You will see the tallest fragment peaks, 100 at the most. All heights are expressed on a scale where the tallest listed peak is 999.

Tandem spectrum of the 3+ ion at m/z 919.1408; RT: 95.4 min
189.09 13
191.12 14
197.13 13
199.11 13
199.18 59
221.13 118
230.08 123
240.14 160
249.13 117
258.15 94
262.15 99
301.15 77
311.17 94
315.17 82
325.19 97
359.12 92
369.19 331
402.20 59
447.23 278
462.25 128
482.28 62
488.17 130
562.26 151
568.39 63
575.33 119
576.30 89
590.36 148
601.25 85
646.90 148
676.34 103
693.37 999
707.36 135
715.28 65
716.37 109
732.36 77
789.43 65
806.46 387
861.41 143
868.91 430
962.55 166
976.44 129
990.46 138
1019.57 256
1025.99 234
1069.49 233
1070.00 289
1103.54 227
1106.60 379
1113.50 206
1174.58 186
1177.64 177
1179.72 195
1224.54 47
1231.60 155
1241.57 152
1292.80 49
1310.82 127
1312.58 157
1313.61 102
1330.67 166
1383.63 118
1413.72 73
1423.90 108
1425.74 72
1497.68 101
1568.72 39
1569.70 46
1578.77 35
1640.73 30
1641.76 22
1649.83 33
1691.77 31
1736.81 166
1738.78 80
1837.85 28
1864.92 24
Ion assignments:
693.37: y6
806.46: y7
1106.60: y11
369.19: y3
1019.57: y10
1103.54: b9
1174.58: b10
1177.64: y12
962.55: y9
1330.67: b12
240.14: int(GVT-H2O)
1231.60: b11
990.46: b8
707.36: b13-H2O(2+)
488.17: b4
462.25: int(PNIH)
230.08: b2
221.13: int(TF-CO)
249.13: int(TF)
716.37: b13(2+)
676.34: y6-NH3
325.19: int(LPN)
258.15: int(GVT)
359.12: b3
601.25: b5
301.15: int(SGGV)
1413.72: b13-H2O
1425.74: y14
789.43: y7-NH3
482.28: y4
1649.83: b15
Peptide call: NDEELNKFLAGVTFASGGVLPNIHNV - confident, 99%
Modifications: none
Elemental formula: C123H191N33O39
Calculated monoisotopic mass: 2754.3977 Da
Precursor error: +1.0 ppm
Share of listed intensity explained: 53%
Cleavages seen: 18 of 25
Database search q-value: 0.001
Organism: Plasmodium falciparum
Order not shown by the fragments: N1-D2, N6-F8, G18-V19, P21-N22, H24-V26

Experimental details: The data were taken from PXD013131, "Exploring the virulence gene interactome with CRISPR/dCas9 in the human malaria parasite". Organism(s): Plasmodium falciparum 3D7. Sample details: strain: 3D7. Protein cleavage by trypsin. The spectra come from Q Exactive HF-X, and fragmentation was by HCD.